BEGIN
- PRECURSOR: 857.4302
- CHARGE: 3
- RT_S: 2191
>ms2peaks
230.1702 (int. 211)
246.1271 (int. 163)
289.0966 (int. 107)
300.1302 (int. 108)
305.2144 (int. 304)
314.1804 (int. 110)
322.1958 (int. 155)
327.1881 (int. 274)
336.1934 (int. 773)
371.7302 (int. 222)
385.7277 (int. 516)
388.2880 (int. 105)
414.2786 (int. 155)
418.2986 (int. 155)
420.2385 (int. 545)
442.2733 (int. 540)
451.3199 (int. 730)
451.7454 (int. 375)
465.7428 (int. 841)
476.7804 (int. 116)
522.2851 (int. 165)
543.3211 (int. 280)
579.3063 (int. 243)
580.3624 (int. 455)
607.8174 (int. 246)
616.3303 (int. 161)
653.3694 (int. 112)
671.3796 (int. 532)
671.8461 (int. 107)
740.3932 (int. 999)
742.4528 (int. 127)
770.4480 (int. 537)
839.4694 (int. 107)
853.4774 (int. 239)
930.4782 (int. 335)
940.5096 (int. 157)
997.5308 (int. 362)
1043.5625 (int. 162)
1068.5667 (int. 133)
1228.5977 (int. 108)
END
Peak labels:
  289.0966 QC[+57.0215] internal
  300.1302 NGQ internal
  305.2144 whole tag
  327.1881 b3-H2O++
  336.1934 b3++
  385.7277 b4++
  414.2786 a1
  442.2733 b1
  451.3199 y1
  465.7428 b5++
  522.2851 b6++
  543.3211 b2
  579.3063 b7++
  580.3624 y2
  607.8174 b8++
  653.3694 b3-H2O
  671.3796 b3
  671.8461 b9++
  740.3932 y3
  742.4528 a4
  770.4480 b4
  853.4774 y4
  930.4782 b5
  940.5096 y5
  997.5308 y6
  1043.5625 b6
  1068.5667 y7
  1228.5977 y8
Likeliest peptide: [+304.2071]-HTQVC[+57.0215]INGQC[+57.0215]AGSIC[+57.0215]EK[+304.2071] (prob. 0.99)
Elemental formula: C93[13C]14H178N28[15N]4O34S3
Error: -0.3 ppm
Intensity explained: 80%
Backbone bonds with an ion: 16 of 16
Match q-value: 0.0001
Taxon: Rattus norvegicus

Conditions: The sample derives from Rattus norvegicus. Recorded for this sample: material: whole brain. The enzyme used for digestion was trypsin. Spectra from Orbitrap Fusion, fragmentation method HCD.